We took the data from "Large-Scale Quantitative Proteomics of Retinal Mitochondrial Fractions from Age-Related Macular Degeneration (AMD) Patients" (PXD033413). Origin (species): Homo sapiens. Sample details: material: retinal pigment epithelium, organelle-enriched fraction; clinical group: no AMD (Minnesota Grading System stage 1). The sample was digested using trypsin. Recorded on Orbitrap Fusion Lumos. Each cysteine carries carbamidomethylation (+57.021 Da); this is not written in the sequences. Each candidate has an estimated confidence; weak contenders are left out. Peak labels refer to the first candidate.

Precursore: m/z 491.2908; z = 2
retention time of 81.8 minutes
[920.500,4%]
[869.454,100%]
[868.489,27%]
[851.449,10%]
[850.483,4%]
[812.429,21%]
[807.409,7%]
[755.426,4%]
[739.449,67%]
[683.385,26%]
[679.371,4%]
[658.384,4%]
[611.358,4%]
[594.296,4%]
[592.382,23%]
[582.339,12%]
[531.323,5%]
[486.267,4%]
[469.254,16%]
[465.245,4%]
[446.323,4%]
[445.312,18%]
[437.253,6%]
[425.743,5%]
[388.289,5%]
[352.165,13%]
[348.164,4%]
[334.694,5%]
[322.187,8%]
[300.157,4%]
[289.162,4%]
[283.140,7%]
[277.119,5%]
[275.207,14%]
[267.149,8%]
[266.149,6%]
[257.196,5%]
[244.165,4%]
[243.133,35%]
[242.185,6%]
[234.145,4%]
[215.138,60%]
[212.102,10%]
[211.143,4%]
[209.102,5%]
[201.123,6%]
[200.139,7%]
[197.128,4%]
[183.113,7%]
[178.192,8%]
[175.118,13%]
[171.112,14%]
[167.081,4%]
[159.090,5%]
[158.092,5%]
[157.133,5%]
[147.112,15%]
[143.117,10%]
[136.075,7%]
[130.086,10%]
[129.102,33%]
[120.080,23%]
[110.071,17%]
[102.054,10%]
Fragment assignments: immonium E 102.054, immonium F 120.080, y1-H2O 129.102, y1-NH3 130.086, internal GL-CO 143.117, y1 147.112, internal GL 171.112, a2 215.138, internal LK 242.185, b2 243.133, y2-H2O 257.196, y2 275.207, internal EF 277.119, internal FFG 352.165, y3 388.289, y7-H2O(2+) 425.743, y4 445.312, internal FFGL 465.245, y5 592.382, b5 594.296, y6 739.449, y7-H2O 850.483, y7 868.489
Proposed peptides:
  LEFFGLKK (99%)
Formula: C49H76N10O11
Calculated monoisotopic mass: 980.5695 Da
Intensity explained: 51%
Cleavages seen: 7 of 7
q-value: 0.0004
Protein's organism: Homo sapiens
Precursor neutral mass: 980.567 Da
Termini: one end was not made by the enzyme
Residues the ladder does not order: none